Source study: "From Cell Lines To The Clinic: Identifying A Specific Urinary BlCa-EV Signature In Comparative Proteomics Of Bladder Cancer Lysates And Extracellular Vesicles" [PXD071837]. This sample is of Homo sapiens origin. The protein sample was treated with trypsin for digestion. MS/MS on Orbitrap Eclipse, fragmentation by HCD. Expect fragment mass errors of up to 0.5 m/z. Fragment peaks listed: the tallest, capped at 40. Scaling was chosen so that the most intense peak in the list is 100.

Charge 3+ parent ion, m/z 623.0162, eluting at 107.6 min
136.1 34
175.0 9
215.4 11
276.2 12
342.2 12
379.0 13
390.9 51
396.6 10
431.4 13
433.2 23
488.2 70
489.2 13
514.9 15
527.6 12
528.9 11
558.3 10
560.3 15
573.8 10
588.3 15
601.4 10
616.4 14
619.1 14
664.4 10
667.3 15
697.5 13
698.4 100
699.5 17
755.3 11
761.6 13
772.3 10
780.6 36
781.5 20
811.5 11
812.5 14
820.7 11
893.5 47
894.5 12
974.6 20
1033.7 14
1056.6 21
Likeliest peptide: PGRLDQLIYIPLPDEK
Reliability: firm, 99%
Modifications: none | Share of listed intensity explained: 63% | Cleavages seen: 8 of 15 | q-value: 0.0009 | Protein match: Transitional endoplasmic reticulum ATPase (VCP, P55072) | Residues: 636-651 | Precursor neutral mass: 1866.027 Da | Residues whose order the peaks leave open: P1-Q6, P13-D14, E15-K16
Fragment ions: Y immonium = 136.1 | y2 = 276.2 | b7^2 = 390.9 | y4 = 488.2 | y4 13C = 489.2 | b9^2 = 528.9 | y5 = 601.4 | b6 = 667.3 | y6 = 698.4 | y6 13C = 699.5 | b7 = 780.6 | b7 13C = 781.5 | y7 = 811.5 | b8 = 893.5 | b8 13C = 894.5 | y8 = 974.6 | b9 = 1056.6